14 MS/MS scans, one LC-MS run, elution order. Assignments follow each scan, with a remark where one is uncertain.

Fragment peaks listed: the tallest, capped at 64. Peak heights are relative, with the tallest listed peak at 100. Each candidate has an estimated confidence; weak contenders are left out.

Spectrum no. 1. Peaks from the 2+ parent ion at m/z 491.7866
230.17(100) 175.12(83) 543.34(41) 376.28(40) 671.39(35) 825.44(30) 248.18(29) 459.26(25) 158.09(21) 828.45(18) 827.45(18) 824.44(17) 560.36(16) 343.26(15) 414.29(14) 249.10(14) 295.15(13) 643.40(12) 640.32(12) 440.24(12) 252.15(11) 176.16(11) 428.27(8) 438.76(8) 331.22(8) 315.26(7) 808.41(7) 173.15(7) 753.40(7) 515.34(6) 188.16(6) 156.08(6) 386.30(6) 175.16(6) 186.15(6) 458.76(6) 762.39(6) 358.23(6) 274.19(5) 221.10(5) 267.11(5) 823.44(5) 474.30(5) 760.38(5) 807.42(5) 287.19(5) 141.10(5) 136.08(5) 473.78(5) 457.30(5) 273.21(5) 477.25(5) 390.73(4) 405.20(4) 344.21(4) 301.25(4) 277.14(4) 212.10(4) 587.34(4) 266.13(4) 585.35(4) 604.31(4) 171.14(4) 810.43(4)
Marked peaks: 175.12: y1, 440.24: y4, 640.32: y6, 343.26: b1, 543.34: b3, 671.39: b5, 158.09: y1-NH3, 295.15: y2-NH3, 315.26: a1, 515.34: a3, 643.40: a5, 266.13: internal GAH, 230.17: cleaved tag
Assignment: [+229.1629]-LEAGAHR (0.70)

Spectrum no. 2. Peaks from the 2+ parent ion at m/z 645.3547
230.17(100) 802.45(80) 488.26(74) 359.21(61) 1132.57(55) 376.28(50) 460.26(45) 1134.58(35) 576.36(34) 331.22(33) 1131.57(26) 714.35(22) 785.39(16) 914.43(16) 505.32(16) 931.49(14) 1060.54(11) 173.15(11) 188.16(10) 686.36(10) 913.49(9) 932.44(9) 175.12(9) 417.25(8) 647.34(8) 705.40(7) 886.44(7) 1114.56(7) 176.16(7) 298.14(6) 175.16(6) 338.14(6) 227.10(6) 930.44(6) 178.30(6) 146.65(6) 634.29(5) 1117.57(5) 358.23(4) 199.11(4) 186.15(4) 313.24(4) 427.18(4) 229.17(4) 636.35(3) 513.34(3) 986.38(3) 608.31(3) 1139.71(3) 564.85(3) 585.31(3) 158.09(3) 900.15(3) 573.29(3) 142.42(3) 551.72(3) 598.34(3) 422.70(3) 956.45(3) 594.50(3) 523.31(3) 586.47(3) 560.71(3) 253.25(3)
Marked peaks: 376.28: y1, 505.32: y2, 576.36: y3, 802.45: y5, 931.49: y6, 359.21: b1, 488.26: b2, 714.35: b4, 785.39: b5, 914.43: b6, 913.49: y6-H2O, 331.22: a1, 460.26: a2, 686.36: a4, 886.44: a6, 636.35: parent-H2O++, 199.11: internal EP-CO, 227.10: internal EP, 298.14: internal EPA, 427.18: internal EEPA, 230.17: cleaved tag
Assignment: [+229.1629]-EEEPAEK[+229.1629] (0.65); else [+229.1629]-EEEAPEK[+229.1629] (0.10)

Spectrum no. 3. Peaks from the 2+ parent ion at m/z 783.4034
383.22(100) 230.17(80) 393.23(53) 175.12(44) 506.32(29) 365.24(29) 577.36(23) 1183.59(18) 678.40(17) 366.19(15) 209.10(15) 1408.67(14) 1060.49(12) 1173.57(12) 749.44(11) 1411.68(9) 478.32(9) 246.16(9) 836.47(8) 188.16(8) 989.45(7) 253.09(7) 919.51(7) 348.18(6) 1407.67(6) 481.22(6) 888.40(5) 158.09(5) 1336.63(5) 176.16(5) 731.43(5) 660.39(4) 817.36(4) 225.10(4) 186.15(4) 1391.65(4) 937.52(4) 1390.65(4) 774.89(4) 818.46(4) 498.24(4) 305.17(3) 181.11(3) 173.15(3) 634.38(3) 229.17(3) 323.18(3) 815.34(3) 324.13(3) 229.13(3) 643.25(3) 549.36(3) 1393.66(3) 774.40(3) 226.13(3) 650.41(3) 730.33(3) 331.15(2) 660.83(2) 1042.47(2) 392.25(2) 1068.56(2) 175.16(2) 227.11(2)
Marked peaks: 175.12: y1, 246.16: y2, 383.22: y3, 498.24: y4, 730.33: y6, 817.36: y7, 888.40: y8, 989.45: y9, 1060.49: y10, 1173.57: y11, 393.23: b1, 506.32: b2, 577.36: b3, 678.40: b4, 749.44: b5, 836.47: b6, 937.52: b7, 1068.56: b8, 1183.59: b9, 660.83: b10++, 158.09: y1-NH3, 229.13: y2-NH3, 366.19: y3-NH3, 481.22: y4-NH3, 1042.47: y10-H2O, 660.39: b4-H2O, 731.43: b5-H2O, 818.46: b6-H2O, 919.51: b7-H2O, 365.24: a1, 478.32: a2, 549.36: a3, 650.41: a4, 774.40: parent-H2O++, 774.89: parent-NH3++, 181.11: internal HA-CO, 209.10: internal HA, 225.10: internal DH-CO, 253.09: internal DH, 324.13: internal DHA, 230.17: cleaved tag
Assignment: [+229.1629]-YLATASTMDHAR (0.99)
Calculated monoisotopic mass: 1564.7871 Da
Intensity explained: 85%
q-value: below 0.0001

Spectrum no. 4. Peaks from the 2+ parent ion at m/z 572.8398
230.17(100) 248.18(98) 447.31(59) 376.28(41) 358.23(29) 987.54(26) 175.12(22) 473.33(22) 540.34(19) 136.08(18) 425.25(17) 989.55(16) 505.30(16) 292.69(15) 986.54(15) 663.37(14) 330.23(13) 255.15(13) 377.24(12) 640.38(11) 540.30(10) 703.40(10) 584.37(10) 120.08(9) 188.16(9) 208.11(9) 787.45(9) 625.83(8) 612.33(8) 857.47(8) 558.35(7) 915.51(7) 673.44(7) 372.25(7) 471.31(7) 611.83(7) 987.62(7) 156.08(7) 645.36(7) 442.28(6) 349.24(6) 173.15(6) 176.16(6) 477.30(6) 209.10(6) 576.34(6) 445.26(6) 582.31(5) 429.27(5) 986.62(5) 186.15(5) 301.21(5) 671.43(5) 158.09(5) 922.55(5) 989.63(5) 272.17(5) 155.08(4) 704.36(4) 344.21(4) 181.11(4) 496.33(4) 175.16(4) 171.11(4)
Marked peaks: 175.12: y1, 272.17: y2, 787.45: y7, 358.23: b2, 429.27: b3, 576.34: b4, 663.37: b5, 158.09: y1-NH3, 255.15: y2-NH3, 645.36: b5-H2O, 330.23: a2, 120.08: Imm-F, 230.17: cleaved tag
Assignment: [+229.1629]-GAAFSPIPR (0.95)
Calculated monoisotopic mass: 1143.6603 Da
Intensity explained: 28%
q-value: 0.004

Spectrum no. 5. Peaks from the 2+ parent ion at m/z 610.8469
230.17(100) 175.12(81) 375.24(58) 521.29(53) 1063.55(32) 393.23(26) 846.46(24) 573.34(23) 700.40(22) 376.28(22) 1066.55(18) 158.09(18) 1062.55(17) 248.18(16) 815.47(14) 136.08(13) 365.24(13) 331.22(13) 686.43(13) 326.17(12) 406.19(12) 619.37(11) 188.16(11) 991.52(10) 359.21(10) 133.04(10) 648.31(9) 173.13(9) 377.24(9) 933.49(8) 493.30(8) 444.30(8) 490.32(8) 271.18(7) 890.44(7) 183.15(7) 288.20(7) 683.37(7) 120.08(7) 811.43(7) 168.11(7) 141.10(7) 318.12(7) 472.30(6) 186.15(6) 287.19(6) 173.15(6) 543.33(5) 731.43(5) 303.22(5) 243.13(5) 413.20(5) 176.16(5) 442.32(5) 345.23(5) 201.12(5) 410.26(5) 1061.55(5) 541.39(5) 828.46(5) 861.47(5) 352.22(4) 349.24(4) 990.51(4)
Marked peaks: 175.12: y1, 288.20: y2, 375.24: y3, 700.40: y6, 828.46: y7, 393.23: b1, 521.29: b2, 731.43: b4, 846.46: b5, 933.49: b6, 158.09: y1-NH3, 271.18: y2-NH3, 683.37: y6-NH3, 811.43: y7-NH3, 365.24: a1, 493.30: a2, 173.13: internal SI-CO, 201.12: internal SI, 326.17: internal PID, 413.20: internal PIDS, 136.08: Imm-Y, 230.17: cleaved tag
Assignment: [+229.1629]-YQPIDSIR (0.99)
Calculated monoisotopic mass: 1219.6764 Da
Intensity explained: 56%
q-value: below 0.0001
Probable second peptide in the scan: [+229.1629]-TLEIEAC[+57.0215]R, 2+, precursor 610.83. Ions: 406.19: y3, 444.30: b2, 573.34: b3, 648.31: y5, 686.43: b4, 815.47: b5, 890.44: y7

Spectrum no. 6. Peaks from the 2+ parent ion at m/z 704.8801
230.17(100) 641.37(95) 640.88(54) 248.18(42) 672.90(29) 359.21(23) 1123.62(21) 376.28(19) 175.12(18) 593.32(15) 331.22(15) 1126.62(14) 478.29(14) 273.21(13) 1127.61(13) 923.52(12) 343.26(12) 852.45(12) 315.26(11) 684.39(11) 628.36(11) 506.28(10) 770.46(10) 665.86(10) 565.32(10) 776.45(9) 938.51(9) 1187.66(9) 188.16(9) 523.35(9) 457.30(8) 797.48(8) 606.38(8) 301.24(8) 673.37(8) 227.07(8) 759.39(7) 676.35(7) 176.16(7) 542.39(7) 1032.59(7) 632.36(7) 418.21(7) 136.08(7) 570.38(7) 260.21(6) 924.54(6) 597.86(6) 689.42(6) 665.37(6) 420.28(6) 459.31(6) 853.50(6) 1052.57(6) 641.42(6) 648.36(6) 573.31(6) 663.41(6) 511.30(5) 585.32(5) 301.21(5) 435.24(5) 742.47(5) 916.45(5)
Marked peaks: 175.12: y1, 343.26: b1, 457.30: b2, 570.38: b3, 641.42: b4, 770.46: b5, 853.50: b6-CH4SO, 924.54: b7-CH4SO, 315.26: a1, 542.39: a3, 742.47: a5, 230.17: cleaved tag
Assignment: [+229.1629]-INIAEM[+15.9949]AVM[+15.9949]R (0.90)
Calculated monoisotopic mass: 1407.7417 Da
Intensity explained: 23%
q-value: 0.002

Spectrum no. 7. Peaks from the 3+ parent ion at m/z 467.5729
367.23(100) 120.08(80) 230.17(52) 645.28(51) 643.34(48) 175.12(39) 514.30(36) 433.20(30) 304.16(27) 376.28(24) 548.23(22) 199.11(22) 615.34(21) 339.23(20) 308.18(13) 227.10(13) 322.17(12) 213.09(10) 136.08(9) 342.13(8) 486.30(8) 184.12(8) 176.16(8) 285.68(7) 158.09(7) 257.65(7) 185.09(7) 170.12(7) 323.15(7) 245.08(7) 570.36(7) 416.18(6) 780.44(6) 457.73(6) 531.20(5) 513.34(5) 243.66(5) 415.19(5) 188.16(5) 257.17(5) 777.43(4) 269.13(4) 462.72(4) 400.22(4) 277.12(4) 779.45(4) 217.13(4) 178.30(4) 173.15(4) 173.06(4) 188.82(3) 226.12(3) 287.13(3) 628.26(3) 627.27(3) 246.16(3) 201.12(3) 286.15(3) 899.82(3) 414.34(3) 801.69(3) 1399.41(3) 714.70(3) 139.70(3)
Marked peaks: 175.12: y1, 304.16: y2, 433.20: y3, 548.23: y4, 645.28: y5, 323.15: y5++, 367.23: b1, 184.12: b1++, 514.30: b2, 257.65: b2++, 643.34: b3, 322.17: b3++, 158.09: y1-NH3, 286.15: y2-H2O, 287.13: y2-NH3, 415.19: y3-H2O, 416.18: y3-NH3, 531.20: y4-NH3, 627.27: y5-H2O, 628.26: y5-NH3, 339.23: a1, 486.30: a2, 615.34: a3, 185.09: internal PD-CO, 213.09: internal PD, 245.08: internal DE, 277.12: internal FE, 342.13: internal PDE, 120.08: Imm-F, 230.17: cleaved tag
Assignment: [+229.1629]-HFEIPDEER (0.99)
Calculated monoisotopic mass: 1399.6935 Da
Intensity explained: 76%
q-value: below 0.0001

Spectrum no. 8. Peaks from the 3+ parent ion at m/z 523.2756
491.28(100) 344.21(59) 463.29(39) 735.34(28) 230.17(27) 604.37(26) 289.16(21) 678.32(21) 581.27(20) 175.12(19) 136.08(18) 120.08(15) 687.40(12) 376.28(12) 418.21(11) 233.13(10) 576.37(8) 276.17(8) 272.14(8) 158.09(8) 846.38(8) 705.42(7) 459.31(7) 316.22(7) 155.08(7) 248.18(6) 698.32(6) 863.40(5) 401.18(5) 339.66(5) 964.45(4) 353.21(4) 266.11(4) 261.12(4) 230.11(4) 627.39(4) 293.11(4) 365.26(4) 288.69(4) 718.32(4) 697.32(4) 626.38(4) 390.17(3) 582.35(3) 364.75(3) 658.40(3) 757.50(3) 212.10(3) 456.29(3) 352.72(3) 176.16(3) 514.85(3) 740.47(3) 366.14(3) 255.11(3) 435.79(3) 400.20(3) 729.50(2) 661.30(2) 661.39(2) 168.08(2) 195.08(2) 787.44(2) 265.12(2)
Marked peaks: 175.12: y1, 289.16: y2, 418.21: y3, 581.27: y4, 678.32: y5, 339.66: y5++, 735.34: y6, 863.40: y7, 964.45: y8, 344.21: b1, 491.28: b2, 604.37: b3, 705.42: b4, 158.09: y1-NH3, 272.14: y2-NH3, 400.20: y3-H2O, 401.18: y3-NH3, 661.30: y5-NH3, 718.32: y6-NH3, 846.38: y7-NH3, 687.40: b4-H2O, 316.22: a1, 463.29: a2, 576.37: a3, 155.08: internal GP, 212.10: internal TQ-H2O, 230.11: internal TQ, 233.13: internal PY-CO, 261.12: internal PY, 265.12: internal YE-CO, 293.11: internal YE, 390.17: internal PYE, 120.08: Imm-F, 136.08: Imm-Y, 230.17: cleaved tag
Assignment: [+229.1629]-NFITQGPYENR (0.99)
Calculated monoisotopic mass: 1566.7993 Da
Intensity explained: 83%
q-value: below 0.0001

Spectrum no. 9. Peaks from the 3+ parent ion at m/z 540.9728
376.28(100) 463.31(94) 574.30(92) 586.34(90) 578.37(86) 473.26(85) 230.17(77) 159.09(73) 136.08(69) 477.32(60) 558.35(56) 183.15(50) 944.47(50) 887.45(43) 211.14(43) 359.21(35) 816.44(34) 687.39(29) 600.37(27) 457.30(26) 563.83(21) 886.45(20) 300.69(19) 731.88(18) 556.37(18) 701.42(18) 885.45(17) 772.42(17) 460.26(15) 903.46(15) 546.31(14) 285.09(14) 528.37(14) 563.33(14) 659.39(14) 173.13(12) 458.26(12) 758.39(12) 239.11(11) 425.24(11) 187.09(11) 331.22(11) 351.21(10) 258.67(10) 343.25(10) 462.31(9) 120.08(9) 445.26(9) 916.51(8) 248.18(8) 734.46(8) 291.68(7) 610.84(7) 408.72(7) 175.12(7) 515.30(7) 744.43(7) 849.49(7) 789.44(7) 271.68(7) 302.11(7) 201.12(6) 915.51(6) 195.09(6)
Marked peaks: 376.28: y1, 477.32: y2, 578.37: y3, 734.46: y5, 849.49: y6, 359.21: b1, 473.26: b2, 586.34: b3, 772.42: b4, 887.45: b5, 944.47: b6, 331.22: a1, 445.26: a2, 558.35: a3, 744.43: a4, 173.13: internal VT-CO, 201.12: internal VT, 302.11: internal WD, 159.09: Imm-W, 230.17: cleaved tag
Assignment: [+229.1629]-ENIWDGVTTK[+229.1629] (0.99)
Calculated monoisotopic mass: 1619.8925 Da
Intensity explained: 49%
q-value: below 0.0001

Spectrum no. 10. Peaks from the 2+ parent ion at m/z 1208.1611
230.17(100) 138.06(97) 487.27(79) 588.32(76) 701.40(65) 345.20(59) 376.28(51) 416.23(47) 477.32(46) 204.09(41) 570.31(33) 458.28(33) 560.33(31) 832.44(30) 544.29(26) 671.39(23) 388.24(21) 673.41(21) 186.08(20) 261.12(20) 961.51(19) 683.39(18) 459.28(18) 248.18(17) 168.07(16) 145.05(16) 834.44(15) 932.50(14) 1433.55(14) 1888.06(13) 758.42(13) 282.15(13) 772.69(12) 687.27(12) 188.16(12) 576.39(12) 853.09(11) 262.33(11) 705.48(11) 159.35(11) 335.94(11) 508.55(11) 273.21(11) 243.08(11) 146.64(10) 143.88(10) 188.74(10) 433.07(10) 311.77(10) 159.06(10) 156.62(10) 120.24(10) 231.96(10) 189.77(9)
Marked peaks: 376.28: y1, 477.32: y2, 576.39: y3, 345.20: b1, 416.23: b2, 487.27: b3, 588.32: b4, 701.40: b5, 832.44: b6, 570.31: b4-H2O, 683.39: b5-H2O, 388.24: a2, 459.28: a3, 560.33: a4, 673.41: a5, 261.12: internal PY, 230.17: cleaved tag
Assignment: [+229.1629]-DAATIMQPYFTSNGLVTK[+229.1629] (0.99)
Calculated monoisotopic mass: 2414.2921 Da
Intensity explained: 54%
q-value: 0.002

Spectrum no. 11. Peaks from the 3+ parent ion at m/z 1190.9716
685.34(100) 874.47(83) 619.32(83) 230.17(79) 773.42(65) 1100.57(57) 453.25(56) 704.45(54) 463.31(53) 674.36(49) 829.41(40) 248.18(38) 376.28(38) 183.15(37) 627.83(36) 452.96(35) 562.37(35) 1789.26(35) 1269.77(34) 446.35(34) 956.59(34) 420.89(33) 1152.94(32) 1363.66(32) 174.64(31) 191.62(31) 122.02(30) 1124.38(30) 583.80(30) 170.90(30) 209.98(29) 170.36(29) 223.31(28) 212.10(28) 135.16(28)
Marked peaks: 376.28: y1, 463.31: y2, 562.37: y3, 704.45: y5, 1269.77: y10, 674.36: b4, 773.42: b5, 874.47: b6, 1100.57: b8, 619.32: b9++, 829.41: b12++, 453.25: internal PINQ, 230.17: cleaved tag
Assignment: [+229.1629]-EVESVTPEHC[+57.0215]IFASNTSALPINQIAAVSK[+229.1629] (0.90)
Calculated monoisotopic mass: 3569.8805 Da
Intensity explained: 49%
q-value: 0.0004

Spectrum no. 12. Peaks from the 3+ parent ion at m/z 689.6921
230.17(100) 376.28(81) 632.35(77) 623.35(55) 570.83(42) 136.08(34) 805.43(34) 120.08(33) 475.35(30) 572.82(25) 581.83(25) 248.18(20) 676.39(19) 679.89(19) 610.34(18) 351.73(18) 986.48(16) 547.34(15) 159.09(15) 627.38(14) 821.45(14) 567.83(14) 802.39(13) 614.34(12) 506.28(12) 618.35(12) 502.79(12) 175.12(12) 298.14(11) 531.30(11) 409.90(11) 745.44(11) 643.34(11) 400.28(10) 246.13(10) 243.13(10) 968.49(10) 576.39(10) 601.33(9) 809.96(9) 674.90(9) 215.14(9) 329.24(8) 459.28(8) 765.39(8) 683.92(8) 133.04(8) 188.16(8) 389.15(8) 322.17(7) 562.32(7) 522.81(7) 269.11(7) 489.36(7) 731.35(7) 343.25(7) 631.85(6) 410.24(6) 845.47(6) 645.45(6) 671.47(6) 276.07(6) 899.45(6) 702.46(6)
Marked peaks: 175.12: y1, 506.28: y4, 643.34: y5, 322.17: y5++, 899.45: y8, 986.48: y9, 329.24: b1, 400.28: b2, 547.34: b3, 676.39: b4, 805.43: b5, 968.49: b6, 120.08: Imm-F, 136.08: Imm-Y, 230.17: cleaved tag
Assignment: [+229.1629]-VAFEEYISNAAHMLSR (0.99)
Calculated monoisotopic mass: 2066.0458 Da
Intensity explained: 30%
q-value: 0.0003

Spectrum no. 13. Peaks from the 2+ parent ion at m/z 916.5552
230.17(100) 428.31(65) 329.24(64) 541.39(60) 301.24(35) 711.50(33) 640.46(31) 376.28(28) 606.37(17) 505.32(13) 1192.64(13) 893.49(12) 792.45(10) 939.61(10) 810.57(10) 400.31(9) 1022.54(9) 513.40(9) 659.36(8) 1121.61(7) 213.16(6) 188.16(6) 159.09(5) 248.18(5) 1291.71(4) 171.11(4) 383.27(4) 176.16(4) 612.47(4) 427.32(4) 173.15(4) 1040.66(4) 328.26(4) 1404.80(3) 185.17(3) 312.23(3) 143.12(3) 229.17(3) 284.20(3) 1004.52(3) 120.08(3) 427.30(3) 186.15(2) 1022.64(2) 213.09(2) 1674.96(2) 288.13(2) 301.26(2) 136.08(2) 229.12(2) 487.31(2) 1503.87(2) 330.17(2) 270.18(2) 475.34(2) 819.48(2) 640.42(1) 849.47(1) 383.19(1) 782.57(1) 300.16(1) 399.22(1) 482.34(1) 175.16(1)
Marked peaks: 376.28: y1, 505.32: y2, 606.37: y3, 792.45: y4, 893.49: y5, 1022.54: y6, 1121.61: y7, 1192.64: y8, 1291.71: y9, 1404.80: y10, 1503.87: y11, 329.24: b1, 428.31: b2, 541.39: b3, 640.46: b4, 711.50: b5, 810.57: b6, 939.61: b7, 1040.66: b8, 487.31: y2-H2O, 1004.52: y6-H2O, 1022.64: b8-H2O, 301.24: a1, 400.31: a2, 513.40: a3, 612.47: a4, 782.57: a6, 143.12: internal VA-CO, 171.11: internal VA, 185.17: internal VL-CO, 213.16: internal VL, 229.12: internal VE, 270.18: internal VAV, 284.20: internal LVA, 288.13: internal TW, 300.16: internal AVE, 312.23: internal VLV, 330.17: internal VET, 383.27: internal VLVA, 399.22: internal VAVE, 159.09: Imm-W, 230.17: cleaved tag
Assignment: [+229.1629]-VVLVAVETWTEK[+229.1629] (0.99)
Calculated monoisotopic mass: 1831.0861 Da
Intensity explained: 91%
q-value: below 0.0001

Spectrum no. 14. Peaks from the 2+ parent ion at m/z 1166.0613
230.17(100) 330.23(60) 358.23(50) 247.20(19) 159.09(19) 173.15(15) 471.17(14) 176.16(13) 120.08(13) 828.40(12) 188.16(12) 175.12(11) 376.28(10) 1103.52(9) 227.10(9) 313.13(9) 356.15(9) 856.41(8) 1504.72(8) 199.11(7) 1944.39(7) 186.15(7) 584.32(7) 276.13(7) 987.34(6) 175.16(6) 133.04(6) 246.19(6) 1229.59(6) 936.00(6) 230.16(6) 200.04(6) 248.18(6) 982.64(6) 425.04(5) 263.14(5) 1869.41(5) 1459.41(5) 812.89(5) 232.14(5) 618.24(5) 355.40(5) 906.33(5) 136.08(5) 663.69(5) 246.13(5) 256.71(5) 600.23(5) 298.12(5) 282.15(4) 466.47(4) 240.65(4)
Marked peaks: 175.12: y1, 232.14: y2, 856.41: y6, 358.23: b1, 584.32: b3, 828.40: b5, 1103.52: b7, 330.23: a1, 356.15: internal PEE, 471.17: internal PEED, 618.24: internal PEEDF, 120.08: Imm-F, 133.04: Imm-C(cam), 136.08: Imm-Y, 159.09: Imm-W, 230.17: cleaved tag
Assignment: [+229.1629]-QPEEDFQC[+57.0215]IVYFWQGR (0.90)
Calculated monoisotopic mass: 2330.0993 Da
Intensity explained: 57%
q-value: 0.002

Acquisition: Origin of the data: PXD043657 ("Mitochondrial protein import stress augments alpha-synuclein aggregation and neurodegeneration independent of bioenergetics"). Source organism: Mus musculus. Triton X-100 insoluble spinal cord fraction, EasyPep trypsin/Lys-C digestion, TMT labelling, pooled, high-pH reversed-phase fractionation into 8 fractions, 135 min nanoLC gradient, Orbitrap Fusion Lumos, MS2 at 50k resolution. The sample: material: spinal cord, Triton X-100 insoluble fraction; extract: 0.5% Triton X-100 insoluble fraction. The protease here was trypsin. Spectra were acquired on Orbitrap Fusion Lumos.